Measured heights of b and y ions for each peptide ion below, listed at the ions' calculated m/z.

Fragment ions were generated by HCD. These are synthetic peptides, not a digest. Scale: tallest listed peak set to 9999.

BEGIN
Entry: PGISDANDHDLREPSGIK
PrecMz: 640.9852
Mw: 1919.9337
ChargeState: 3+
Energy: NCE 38
147.11 <3689> y1
155.08 <9999> b2
159.11 <113> y3^2+
260.20 <670> y2
268.17 <1122> b3
317.22 <745> y3
355.20 <929> b4
404.25 <394> y4
450.27 <1413> y8^2+
470.22 <655> b5
501.30 <2331> y5
507.78 <158> y9^2+
576.31 <2524> y10^2+
630.35 <380> y6
633.83 <466> y11^2+
646.30 <166> b12^2+
655.30 <272> b7
690.85 <895> y12^2+
710.83 <437> b13^2+
726.37 <1988> y13^2+
770.33 <399> b8
783.88 <972> y14^2+
786.45 <839> y7
827.40 <3147> y15^2+
831.38 <350> b16^2+
883.94 <581> y16^2+
899.53 <2575> y8
912.45 <2218> y17^2+
1014.56 <1434> y9
1022.42 <452> b10
1151.62 <1183> y10
1266.64 <557> y11
1380.69 <376> y12
1451.72 <264> y13
END

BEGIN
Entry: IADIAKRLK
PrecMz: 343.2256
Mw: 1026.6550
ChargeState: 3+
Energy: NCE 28
147.11 <8066> y1
185.13 <947> b2
260.20 <869> y2
300.16 <1006> b3
308.22 <651> y5^2+
364.76 <2602> y6^2+
416.30 <1061> y3
422.27 <3669> y7^2+
457.79 <9999> y8^2+
544.39 <2489> y4
615.43 <5703> y5
728.51 <1044> y6
END

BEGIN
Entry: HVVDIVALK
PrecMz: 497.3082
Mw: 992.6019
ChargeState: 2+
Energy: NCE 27
147.11 <2189> y1
237.13 <6381> b2
260.20 <1461> y2
331.23 <1142> y3
332.19 <494> b6^2+
336.20 <595> b3
367.71 <698> b7^2+
430.30 <347> y4
451.23 <1011> b4
543.39 <1088> y5
564.31 <1117> b5
658.41 <825> y6
663.38 <1659> b6
734.42 <3903> b7
757.48 <9999> y7
847.50 <1340> b8
856.55 <3340> y8
END

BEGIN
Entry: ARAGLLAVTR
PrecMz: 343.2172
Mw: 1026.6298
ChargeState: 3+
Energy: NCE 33
175.12 <5629> y1
228.15 <715> b2
276.17 <5024> y2
299.18 <222> b3
356.20 <3952> b4
375.24 <5761> y3
446.27 <9999> y4
469.29 <9257> b5
559.36 <905> y5
582.37 <2219> b6
653.41 <643> b7
END

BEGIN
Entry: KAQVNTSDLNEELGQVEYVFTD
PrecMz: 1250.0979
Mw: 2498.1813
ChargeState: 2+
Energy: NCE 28
200.14 <360> b2
235.09 <3056> y2
328.20 <817> b3
382.16 <4938> y3
427.27 <2323> b4
481.23 <1777> y4
541.31 <610> b5
600.80 <555> b11^2+
642.36 <1188> b6
644.29 <2934> y5
665.32 <1605> b12^2+
721.86 <1537> b13^2+
729.39 <1255> b7
750.37 <731> b14^2+
773.34 <1964> y6
814.40 <5361> b15^2+
844.42 <2536> b8
863.93 <8730> b16^2+
872.40 <1725> y7
928.46 <9999> b17^2+
957.50 <3076> b9
1009.99 <7797> b18^2+
1057.48 <822> y9
1059.52 <5620> b19^2+
1071.54 <1736> b10
1133.06 <1732> b20^2+
1170.57 <429> y10
1183.58 <1321> b21^2+
1200.59 <2138> b11
1329.63 <2153> b12
1442.71 <2707> b13
END

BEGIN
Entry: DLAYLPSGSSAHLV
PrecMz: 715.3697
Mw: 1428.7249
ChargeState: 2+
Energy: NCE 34
118.09 <31> y1
229.12 <5014> b2
231.17 <143> y2
300.16 <9999> b3
368.23 <1869> y3
427.72 <1324> y9^2+
439.27 <275> y4
463.22 <2342> b4
484.26 <197> y10^2+
526.30 <203> y5
576.30 <263> b5
601.31 <20> y12^2+
613.33 <130> y6
670.35 <384> y7
673.36 <24> b6
757.38 <446> y8
854.44 <4882> y9
967.52 <746> y10
1130.58 <313> y11
1201.62 <95> y12
END